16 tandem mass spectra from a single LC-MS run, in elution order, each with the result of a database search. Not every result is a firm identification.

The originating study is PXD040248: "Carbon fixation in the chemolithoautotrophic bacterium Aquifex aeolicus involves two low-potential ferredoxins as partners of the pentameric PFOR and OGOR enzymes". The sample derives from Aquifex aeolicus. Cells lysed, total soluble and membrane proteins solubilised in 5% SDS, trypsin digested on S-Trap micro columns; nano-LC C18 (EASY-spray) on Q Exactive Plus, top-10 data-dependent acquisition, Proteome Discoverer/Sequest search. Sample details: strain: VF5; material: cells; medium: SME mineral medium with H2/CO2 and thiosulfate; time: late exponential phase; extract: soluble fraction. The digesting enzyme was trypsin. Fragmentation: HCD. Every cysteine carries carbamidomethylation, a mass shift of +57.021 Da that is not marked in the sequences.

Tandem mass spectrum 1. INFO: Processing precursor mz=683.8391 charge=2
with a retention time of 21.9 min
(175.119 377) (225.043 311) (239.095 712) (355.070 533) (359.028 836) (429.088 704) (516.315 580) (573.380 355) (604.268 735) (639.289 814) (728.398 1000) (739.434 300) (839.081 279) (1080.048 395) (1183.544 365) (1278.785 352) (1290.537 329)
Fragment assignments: y1 +R (175.119), y4 +LVE (516.315), y6 +PD (728.398), b5 (639.289)
Suggested sequence: THREDPDLVER
ID confidence: 90%

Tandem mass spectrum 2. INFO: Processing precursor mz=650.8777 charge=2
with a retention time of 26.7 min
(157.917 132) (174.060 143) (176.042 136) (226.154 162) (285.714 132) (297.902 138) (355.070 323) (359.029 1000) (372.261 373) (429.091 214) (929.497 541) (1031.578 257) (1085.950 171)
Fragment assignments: y3 +PKK (372.261), y9 (1031.578), b9 (929.497)
Suggested sequence: GVISTVEKDPKK
ID confidence: 60%

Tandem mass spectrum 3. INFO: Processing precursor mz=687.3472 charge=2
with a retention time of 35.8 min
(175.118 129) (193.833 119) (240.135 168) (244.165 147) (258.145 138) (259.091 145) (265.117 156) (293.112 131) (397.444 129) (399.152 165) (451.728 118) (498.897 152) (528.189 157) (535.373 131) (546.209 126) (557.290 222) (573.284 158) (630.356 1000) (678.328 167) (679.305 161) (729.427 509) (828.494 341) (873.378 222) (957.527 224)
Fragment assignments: y1 +R (175.118), y5 (630.356), y6 +V (729.427), y7 +V (828.494), y8 +E (957.527), b5 (546.209), b4-H2O (399.152), b5-H2O (528.189), internal-KE-H2O (240.135), internal-KE (258.145), internal-EE (259.091)
Suggested sequence: ESAEEVVPTKER
ID confidence: 90%

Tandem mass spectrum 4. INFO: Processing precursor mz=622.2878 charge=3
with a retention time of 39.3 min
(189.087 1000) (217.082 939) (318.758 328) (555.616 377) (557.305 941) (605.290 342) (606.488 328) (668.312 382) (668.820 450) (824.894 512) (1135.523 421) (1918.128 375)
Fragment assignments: y9 (1135.523), y11²⁺ +AE (668.312), y14²⁺ +AEL (824.894), b2 +SE (217.082), a2 (189.087), y11²⁺ isotope (668.820)
Suggested sequence: SEAELAEDHTCPIHQK
ID confidence: 60%

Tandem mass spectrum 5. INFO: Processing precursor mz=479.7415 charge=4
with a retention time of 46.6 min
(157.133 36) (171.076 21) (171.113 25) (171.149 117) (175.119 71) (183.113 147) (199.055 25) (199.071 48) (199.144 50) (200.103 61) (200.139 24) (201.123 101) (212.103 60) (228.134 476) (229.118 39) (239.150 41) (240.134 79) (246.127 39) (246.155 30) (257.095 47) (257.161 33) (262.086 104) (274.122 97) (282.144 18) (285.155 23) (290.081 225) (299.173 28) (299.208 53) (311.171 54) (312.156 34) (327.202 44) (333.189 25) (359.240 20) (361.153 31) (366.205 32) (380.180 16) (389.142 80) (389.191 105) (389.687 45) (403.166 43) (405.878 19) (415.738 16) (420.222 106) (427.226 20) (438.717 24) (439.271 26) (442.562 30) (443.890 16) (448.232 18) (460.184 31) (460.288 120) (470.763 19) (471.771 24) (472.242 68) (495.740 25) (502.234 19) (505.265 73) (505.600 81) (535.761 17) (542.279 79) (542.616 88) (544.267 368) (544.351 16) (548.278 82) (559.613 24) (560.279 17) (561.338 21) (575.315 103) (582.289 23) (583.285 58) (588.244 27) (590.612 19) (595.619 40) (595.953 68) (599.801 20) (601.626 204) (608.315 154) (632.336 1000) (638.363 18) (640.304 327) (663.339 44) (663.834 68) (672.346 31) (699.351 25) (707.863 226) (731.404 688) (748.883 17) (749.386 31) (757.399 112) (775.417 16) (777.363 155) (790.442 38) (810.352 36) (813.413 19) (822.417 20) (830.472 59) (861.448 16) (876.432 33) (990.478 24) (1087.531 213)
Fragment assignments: y1 +R (175.119), y3 +AS (333.189), y4 +S (420.222), y5 +Y (583.285), y6 +G (640.304), y7 +H (777.363), y7²⁺ (389.191), y8 +V (876.432), y8²⁺ (438.717), y9 +N (990.478), y9²⁺ (495.740), y10 +P (1087.531), y10²⁺ (544.267), y11²⁺ +K (608.315), y11³⁺ (405.878), y12²⁺ +Q (672.346), y13²⁺ +A (707.863), y13³⁺ (472.242), y14²⁺ +V (757.399), y14³⁺ (505.265), y15³⁺ +E (548.278), y16³⁺ +C (601.626), b2 +LC (274.122), b3 +E (403.166), b4 +V (502.234), y7-H2O²⁺ (380.180), y10-NH3²⁺ (535.761), y11-NH3²⁺ (599.801), y12-H2O²⁺ (663.339), y12-NH3²⁺ (663.834), y13-NH3²⁺ (699.351), y15-NH3²⁺ (813.413), a2 (246.127), internal-VAQ (299.173), internal-PNV (311.171), internal-PNVH (448.232), internal-CEVA (460.184), y14³⁺ isotope (505.600)
Suggested sequence: LCEVAQKPNVHGYSASR
ID confidence: 99%
Looks chimeric with: GAVVGDTLAR (2+, m/z 479.77): b3 (228.134), y2 (246.155), b4 (327.202), y3 (359.240), y4 (460.288), y5 (575.315), y6 (632.336), y7 (731.404), y8 (830.472)

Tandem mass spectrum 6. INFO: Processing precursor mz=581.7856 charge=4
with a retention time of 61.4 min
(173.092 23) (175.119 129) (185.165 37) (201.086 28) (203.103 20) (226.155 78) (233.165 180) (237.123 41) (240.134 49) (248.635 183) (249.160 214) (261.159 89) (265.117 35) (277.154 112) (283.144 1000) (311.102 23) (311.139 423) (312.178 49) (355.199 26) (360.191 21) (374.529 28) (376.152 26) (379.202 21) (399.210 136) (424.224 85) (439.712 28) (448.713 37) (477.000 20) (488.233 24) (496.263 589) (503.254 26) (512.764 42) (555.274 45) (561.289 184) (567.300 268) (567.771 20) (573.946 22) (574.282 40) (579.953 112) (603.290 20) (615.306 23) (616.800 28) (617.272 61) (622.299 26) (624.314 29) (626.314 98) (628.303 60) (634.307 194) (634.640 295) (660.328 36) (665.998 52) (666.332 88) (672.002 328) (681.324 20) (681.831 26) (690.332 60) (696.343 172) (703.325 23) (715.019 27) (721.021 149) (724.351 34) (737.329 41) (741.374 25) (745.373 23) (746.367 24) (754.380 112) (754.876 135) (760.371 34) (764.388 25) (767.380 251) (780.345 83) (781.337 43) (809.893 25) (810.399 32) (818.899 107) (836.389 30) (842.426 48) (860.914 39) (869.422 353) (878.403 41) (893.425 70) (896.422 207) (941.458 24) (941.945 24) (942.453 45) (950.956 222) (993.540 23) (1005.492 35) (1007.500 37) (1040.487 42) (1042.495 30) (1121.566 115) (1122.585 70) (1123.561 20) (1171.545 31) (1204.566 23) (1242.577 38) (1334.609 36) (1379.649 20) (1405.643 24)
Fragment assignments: y1 +R (175.119), y2 +H (312.178), y3 +S (399.210), y4 +P (496.263), y4²⁺ (248.635), y5 +A (567.300), y6 +E (696.343), y7 +A (767.380), y8 +E (896.422), y8²⁺ (448.713), y9²⁺ +K (512.764), y10 +P (1121.566), y10²⁺ (561.289), y10³⁺ (374.529), y12 +EE (1379.649), y12²⁺ (690.332), y13²⁺ +K (754.380), y13³⁺ (503.254), y14²⁺ +E (818.899), y15²⁺ +T (869.422), y15³⁺ (579.953), y16²⁺ +Y (950.956), y16³⁺ (634.307), y17²⁺ +L (1007.500), y17³⁺ (672.002), y18³⁺ +F (721.021), b2 +YF (311.139), b3 +L (424.224), y8-H2O (878.403), y8-H2O²⁺ (439.712), y11-H2O²⁺ (616.800), y12-H2O²⁺ (681.324), y13-H2O²⁺ (745.373), y14-H2O²⁺ (809.893), y15-NH3²⁺ (860.914), y16-H2O²⁺ (941.945), a2 (283.144), internal-EA-CO (173.092), internal-EA (201.086), internal-PK (226.155), internal-FL-CO (233.165), internal-YT-CO (237.123), internal-LY-CO (249.160), internal-FL (261.159), internal-YT (265.117), internal-LY (277.154), internal-EPK (355.199), internal-TEKE (488.233), internal-PKEAE (555.274), internal-PKEAEA (626.314), y16³⁺ isotope (634.640), y12-H2O²⁺ isotope (681.831), y13²⁺ isotope (754.876), y14-H2O²⁺ isotope (810.399), y16-H2O²⁺ isotope (942.453)
Suggested sequence: YFLYTEKEEPKEAEAPSHR
ID confidence: 99%

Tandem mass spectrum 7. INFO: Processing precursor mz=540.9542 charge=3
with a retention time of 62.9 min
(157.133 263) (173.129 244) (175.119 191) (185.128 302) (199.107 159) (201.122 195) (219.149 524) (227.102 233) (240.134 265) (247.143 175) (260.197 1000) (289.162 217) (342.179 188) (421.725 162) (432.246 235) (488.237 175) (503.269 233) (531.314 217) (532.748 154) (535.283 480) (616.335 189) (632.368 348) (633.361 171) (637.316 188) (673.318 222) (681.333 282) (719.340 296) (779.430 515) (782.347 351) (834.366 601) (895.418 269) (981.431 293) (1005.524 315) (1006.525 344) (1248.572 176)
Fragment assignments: y2 +LK (260.197), y4 +GD (432.246), y5 +V (531.314), y6 +T (632.368), y7 +F (779.430), y9 +PE (1005.524), y9²⁺ (503.269), b5 (616.335), b12²⁺ (681.333), b2-H2O (240.134), precursor-NH3³⁺ (535.283), internal-TV-CO (173.129), internal-TP (199.107), internal-TV (201.122), internal-PE (227.102), internal-EEKT (488.237), y9 isotope (1006.525)
Suggested sequence: KEEKTPEFTVGDLK
ID confidence: 90%

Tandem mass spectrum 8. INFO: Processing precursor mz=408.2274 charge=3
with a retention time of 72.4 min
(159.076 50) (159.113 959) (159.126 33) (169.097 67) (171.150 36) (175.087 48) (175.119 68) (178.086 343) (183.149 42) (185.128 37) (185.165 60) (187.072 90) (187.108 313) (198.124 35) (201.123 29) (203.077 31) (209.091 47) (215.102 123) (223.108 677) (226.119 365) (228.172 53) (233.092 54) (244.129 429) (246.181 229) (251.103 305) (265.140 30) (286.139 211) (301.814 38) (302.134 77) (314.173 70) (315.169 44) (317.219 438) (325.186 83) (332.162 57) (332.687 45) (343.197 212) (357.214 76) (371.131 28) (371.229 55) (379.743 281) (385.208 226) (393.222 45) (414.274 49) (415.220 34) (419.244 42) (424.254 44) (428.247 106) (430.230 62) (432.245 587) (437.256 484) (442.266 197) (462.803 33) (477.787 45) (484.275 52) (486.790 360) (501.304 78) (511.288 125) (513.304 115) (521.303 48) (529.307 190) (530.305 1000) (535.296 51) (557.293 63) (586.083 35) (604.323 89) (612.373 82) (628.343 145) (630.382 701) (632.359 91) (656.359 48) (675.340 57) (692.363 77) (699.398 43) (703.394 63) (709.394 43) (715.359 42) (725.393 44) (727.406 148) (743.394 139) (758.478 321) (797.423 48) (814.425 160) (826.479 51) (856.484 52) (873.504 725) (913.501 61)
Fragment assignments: y2 +VK (246.181), y3 +A (317.219), y3²⁺ (159.113), y4 +D (432.245), y6 +VV (630.382), y7 +K (758.478), y7²⁺ (379.743), y8 +D (873.504), y8²⁺ (437.256), y9²⁺ +V (486.790), y10²⁺ +S (530.305), b2 +YS (251.103), b6 (692.363), y2-H2O (228.172), y4-NH3 (415.220), y5-H2O (513.304), y6-H2O (612.373), y7-NH3²⁺ (371.229), y8-NH3 (856.484), y8-H2O²⁺ (428.247), y9-H2O²⁺ (477.787), y10-H2O²⁺ (521.303), b2-H2O (233.092), b3-H2O (332.162), b6-NH3 (675.340), a2 (223.108), internal-DA-CO (159.076), internal-SV-H2O (169.097), internal-DA (187.072), internal-SV (187.108), internal-VD (215.102), internal-DK (244.129), internal-VDA (286.139), internal-SVD (302.134), internal-VVD (314.173), internal-VDK (343.197), internal-VVDA (385.208), internal-SVDK (430.230), internal-VDKV (442.266)
Suggested sequence: YSVDKVVDAVK
ID confidence: 99%

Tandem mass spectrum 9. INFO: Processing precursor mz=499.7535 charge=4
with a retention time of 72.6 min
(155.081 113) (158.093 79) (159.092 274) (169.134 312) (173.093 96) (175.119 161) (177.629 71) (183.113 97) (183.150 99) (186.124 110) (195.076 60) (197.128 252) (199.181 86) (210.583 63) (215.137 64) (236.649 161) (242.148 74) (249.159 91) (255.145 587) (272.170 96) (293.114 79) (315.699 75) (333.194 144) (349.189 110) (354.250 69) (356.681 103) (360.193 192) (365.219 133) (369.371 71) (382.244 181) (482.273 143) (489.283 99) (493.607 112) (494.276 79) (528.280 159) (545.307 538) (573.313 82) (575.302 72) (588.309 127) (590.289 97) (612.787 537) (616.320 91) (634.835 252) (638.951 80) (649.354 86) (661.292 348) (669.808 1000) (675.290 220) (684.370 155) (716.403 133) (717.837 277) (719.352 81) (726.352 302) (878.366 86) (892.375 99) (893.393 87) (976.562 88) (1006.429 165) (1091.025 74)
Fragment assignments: y2 +WK (333.194), y4 +EQ (590.289), y9²⁺ (612.787), y10²⁺ +N (669.808), y11²⁺ +L (726.352), b2 +GK (186.124), b4 +PV (382.244), b5 +Y (545.307), y10-NH3²⁺ (661.292), y11-NH3²⁺ (717.837), b4-NH3 (365.219), b4-NH3²⁺ (183.113), b5-NH3 (528.280), a4 (354.250), internal-PV-CO (169.134), internal-PV (197.128), internal-YE (293.114), internal-PVY (360.193), immonium W (159.092)
Suggested sequence: GKPVYLNGERYEEQWK
ID confidence: 90%

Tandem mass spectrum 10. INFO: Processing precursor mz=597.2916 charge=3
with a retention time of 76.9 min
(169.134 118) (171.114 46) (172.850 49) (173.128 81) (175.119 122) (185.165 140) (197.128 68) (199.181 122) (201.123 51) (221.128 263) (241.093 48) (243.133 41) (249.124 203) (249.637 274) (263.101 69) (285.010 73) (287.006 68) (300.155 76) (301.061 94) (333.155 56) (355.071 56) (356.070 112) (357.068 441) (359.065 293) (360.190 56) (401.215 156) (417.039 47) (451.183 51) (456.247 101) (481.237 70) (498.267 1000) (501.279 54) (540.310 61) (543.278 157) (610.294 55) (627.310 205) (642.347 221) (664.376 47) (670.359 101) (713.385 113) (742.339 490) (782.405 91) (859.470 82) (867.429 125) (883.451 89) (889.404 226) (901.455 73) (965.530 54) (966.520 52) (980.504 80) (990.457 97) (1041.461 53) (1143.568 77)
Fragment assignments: y1 +R (175.119), y3 +PE (401.215), y4 +P (498.267), y4²⁺ (249.637), y5 +E (627.310), y6 +D (742.339), y7 +F (889.404), y8 +T (990.457), b5 (543.278), b6 +V (642.347), b7 +A (713.385), b9 +ST (901.455), y4-NH3 (481.237), b8-H2O (782.405), b9-H2O (883.451), internal-VA (171.114), internal-TF-CO (221.128), internal-TF (249.124), internal-FD (263.101), internal-AEV (300.155), internal-STFD (451.183)
Suggested sequence: DKAEVVASTFDEPPER
ID confidence: 99%

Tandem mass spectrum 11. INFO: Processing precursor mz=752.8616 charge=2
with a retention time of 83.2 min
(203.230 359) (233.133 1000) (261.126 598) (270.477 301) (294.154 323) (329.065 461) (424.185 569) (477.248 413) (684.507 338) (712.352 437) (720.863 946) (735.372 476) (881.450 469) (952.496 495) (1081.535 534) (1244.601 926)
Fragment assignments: y4 (477.248), y7 +FKE (881.450), y8 +A (952.496), y9 +E (1081.535), y10 +Y (1244.601), b2 +M[Oxidation]L (261.126), b3 +Y (424.185), a2 (233.133), precursor-CH4SO²⁺ (720.863)
Suggested sequence: M[Oxidation]LYEAFKECGIK
ID confidence: 90%

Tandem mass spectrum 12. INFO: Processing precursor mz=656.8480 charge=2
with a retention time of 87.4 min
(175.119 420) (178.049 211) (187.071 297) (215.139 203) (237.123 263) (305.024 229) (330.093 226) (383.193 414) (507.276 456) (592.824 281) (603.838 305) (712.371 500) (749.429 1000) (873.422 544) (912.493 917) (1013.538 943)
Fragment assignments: y1 +R (175.119), y6 (749.429), y7 +Y (912.493), y8 +T (1013.538), y8²⁺ (507.276), b2 +EG (187.071), b4-H2O (383.193), internal-IT (215.139)
Suggested sequence: EGITYGEIFKR
ID confidence: 99%

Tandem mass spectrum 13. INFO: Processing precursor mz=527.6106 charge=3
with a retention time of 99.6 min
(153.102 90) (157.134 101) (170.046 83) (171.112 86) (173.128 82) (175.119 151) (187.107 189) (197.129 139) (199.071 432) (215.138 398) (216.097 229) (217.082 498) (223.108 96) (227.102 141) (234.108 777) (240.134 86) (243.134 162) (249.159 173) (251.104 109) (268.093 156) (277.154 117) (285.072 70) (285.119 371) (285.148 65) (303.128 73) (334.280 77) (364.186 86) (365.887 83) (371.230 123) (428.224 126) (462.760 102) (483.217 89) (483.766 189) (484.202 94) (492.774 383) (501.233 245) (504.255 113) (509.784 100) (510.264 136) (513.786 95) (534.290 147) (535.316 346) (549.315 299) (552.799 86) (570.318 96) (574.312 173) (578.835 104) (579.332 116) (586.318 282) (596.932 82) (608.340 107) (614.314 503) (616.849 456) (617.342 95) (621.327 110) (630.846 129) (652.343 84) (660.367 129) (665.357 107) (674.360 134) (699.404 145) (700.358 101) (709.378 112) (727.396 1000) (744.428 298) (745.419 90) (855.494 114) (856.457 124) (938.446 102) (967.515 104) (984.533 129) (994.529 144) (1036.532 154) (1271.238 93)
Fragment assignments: y2 +SQ (234.108), y4 +YS (484.202), y8 (967.515), b5 (501.233), b6 +I (614.314), b7 +L (727.396), b8 +K (855.494), b9 +E (984.533), b9²⁺ (492.774), b10²⁺ +I (549.315), b11²⁺ +Y (630.846), b12²⁺ +S (674.360), y2-H2O (216.097), y2-NH3 (217.082), y3-H2O (303.128), b5-H2O (483.217), b7-H2O (709.378), b9-H2O²⁺ (483.766), b12-H2O²⁺ (665.357), a6 (586.318), a7 (699.404), internal-IYS (364.186), internal-LKE (371.230), internal-KEIY (534.290)
Suggested sequence: KGGEEILKEIYSSQ
ID confidence: 99%

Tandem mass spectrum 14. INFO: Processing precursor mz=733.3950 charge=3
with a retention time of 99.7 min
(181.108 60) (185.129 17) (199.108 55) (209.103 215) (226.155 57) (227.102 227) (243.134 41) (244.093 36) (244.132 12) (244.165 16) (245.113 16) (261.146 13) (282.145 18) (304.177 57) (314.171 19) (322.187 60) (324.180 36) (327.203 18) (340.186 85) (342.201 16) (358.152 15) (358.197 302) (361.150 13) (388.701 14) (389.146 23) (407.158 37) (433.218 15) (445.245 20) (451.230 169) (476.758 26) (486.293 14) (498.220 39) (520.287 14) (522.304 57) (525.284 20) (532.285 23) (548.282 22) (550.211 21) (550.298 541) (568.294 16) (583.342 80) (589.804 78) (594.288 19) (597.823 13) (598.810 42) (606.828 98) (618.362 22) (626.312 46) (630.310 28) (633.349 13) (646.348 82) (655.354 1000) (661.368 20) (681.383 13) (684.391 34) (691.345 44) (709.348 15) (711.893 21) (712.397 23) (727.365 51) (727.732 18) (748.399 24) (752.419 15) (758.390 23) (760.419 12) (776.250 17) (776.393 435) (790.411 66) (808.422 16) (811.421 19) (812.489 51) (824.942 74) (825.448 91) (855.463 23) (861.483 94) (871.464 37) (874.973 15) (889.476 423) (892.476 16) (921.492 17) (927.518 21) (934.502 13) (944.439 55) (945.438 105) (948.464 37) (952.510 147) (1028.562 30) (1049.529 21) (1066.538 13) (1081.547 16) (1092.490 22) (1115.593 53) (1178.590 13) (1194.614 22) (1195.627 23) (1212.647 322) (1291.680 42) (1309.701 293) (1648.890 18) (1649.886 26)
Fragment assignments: y2 +EL (261.146), y3 +P (358.197), y4 +K (486.293), y5 +P (583.342), y6 +T (684.391), y7 +K (812.489), y8 +D (927.518), y9 +T (1028.562), y10 +S (1115.593), y11 +P (1212.647), y11²⁺ (606.828), y12 +P (1309.701), y12²⁺ (655.354), y13²⁺ +L (711.893), y15 +PE (1648.890), y15²⁺ (824.942), b2 +HA (209.103), b3 +L (322.187), b4 +E (451.230), b5 +V (550.298), b6²⁺ +P (324.180), b7 +E (776.393), b7²⁺ (388.701), b8 +L (889.476), b8²⁺ (445.245), b15²⁺ (808.422), y2-H2O (243.134), y3-H2O (340.186), y11-NH3 (1195.627), y11-H2O²⁺ (597.823), y12-H2O (1291.680), y12-H2O²⁺ (646.348), b3-H2O (304.177), b4-H2O (433.218), b5-H2O (532.285), b7-H2O (758.390), b8-H2O (871.464), a2 (181.108), a5 (522.304), a7 (748.399), a8 (861.483), internal-AL (185.129), internal-TP (199.108), internal-PK (226.155), internal-PE (227.102), internal-PPS (282.145), internal-ALE (314.171), internal-KTP (327.203), internal-LEV (342.201), internal-PPSTD (498.220), internal-PPSTDK (626.312), internal-PSTDKT (630.310), y13²⁺ isotope (712.397), y15²⁺ isotope (825.448), y15 isotope (1649.886)
Suggested sequence: HALEVPELPPSTDKTPKPEL
ID confidence: 99%

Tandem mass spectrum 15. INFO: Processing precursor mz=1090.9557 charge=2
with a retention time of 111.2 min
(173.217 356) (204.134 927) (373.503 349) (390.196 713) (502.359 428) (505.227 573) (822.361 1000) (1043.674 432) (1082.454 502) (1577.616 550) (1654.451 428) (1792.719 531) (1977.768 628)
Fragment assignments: y2 +GK (204.134), y4 +GE (390.196), y5 +D (505.227), y13²⁺ (822.361), b12 (1577.616), b16 (1977.768), precursor-NH3²⁺ (1082.454)
Suggested sequence: YSDGDFRWEEYEVDGEGK
ID confidence: 90%

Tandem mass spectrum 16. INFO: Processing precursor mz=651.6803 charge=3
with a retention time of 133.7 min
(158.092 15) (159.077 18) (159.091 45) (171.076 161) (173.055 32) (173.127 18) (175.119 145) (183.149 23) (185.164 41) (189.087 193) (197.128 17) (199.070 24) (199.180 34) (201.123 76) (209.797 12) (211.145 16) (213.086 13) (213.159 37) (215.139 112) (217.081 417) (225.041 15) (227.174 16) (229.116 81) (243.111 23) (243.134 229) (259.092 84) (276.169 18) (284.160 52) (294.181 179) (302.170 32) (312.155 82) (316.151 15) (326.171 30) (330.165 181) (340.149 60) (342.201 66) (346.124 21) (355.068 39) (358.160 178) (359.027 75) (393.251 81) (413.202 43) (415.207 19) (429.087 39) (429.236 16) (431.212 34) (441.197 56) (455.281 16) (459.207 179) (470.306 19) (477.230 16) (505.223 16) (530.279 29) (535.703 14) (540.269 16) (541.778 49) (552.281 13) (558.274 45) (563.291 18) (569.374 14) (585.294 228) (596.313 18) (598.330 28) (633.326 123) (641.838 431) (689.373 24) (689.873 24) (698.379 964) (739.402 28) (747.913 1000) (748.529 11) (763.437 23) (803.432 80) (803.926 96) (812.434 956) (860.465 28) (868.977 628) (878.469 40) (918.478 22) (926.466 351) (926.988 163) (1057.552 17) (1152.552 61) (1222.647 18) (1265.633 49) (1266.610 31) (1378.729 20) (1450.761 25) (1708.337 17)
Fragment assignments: y1 +R (175.119), y6²⁺ (415.207), y8²⁺ +RP (541.778), y9²⁺ +S (585.294), y10²⁺ +L (641.838), y11²⁺ +I (698.379), y12²⁺ +V (747.913), y13²⁺ +E (812.434), y14²⁺ +L (868.977), b2 +TD (217.081), b3 +L (330.165), b4 +E (459.207), b5 +V (558.274), y1-NH3 (158.092), y9-NH3 (1152.552), y10-NH3 (1265.633), y10-NH3²⁺ (633.326), y11-NH3 (1378.729), y11-H2O²⁺ (689.373), y12-NH3²⁺ (739.402), y13-H2O²⁺ (803.432), y13-NH3²⁺ (803.926), y14-NH3²⁺ (860.465), b2-H2O (199.070), b3-H2O (312.155), b4-H2O (441.197), b5-H2O (540.269), a2 (189.087), a3 (302.170), a4 (431.212), a5 (530.279), internal-LS-CO (173.127), internal-VI-CO (185.164), internal-IL-CO (199.180), internal-LS (201.123), internal-VI (213.159), internal-LE-CO (215.139), internal-IL (227.174), internal-DL (229.116), internal-LE (243.134), internal-DLE-H2O (340.149), internal-LEV (342.201), internal-DLE (358.160), internal-ILSR (470.306), immonium W (159.091), y11-H2O²⁺ isotope (689.873)
Suggested sequence: TDLEVILSRPSYFWAR
ID confidence: 99%